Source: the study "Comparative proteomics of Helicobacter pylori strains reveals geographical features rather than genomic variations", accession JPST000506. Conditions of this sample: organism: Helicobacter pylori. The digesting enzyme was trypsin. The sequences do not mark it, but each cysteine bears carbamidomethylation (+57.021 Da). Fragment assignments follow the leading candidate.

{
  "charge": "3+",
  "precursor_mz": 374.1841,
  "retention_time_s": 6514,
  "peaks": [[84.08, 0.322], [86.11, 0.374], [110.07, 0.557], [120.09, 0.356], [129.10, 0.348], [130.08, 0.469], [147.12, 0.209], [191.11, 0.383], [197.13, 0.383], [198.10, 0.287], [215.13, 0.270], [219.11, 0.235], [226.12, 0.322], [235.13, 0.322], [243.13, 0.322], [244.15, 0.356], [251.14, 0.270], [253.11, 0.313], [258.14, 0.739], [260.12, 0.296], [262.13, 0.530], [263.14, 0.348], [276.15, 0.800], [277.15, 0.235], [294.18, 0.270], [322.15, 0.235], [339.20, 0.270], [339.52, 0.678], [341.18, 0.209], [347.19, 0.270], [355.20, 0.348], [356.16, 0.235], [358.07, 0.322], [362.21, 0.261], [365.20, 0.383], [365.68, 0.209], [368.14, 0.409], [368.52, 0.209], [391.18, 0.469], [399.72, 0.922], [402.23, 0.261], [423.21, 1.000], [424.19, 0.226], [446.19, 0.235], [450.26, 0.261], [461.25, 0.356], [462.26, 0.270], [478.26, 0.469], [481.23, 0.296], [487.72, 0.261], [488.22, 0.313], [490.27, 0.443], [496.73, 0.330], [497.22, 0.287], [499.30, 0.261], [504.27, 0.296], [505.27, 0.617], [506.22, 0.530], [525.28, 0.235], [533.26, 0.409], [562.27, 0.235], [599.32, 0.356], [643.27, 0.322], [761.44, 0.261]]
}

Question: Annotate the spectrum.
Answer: Imm-H at 110.07, y1-NH3 at 130.08, b2 at 251.14, y2-H2O at 258.14, y2 at 276.15, y2 iso1 at 277.15, y5^2 at 322.15, b3-H2O at 347.19, b3 at 365.20, b6^2 at 365.68, prec-NH3^3 at 368.52, y3 at 391.18, b7^2 at 423.21, b4-NH3 at 461.25, b4 at 478.26, b8^2 at 487.72, b8^2 iso1 at 488.22, y4 at 506.22, y5 at 643.27

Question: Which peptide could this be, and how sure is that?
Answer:
1. HLNLHDDEK | very high, 99%

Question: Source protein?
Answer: Chaperonin GroEL (groEL, P42383, Helicobacter pylori), residues 426 to 434.

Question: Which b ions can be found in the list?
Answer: b2, b3, b4, b6, b7 and b8.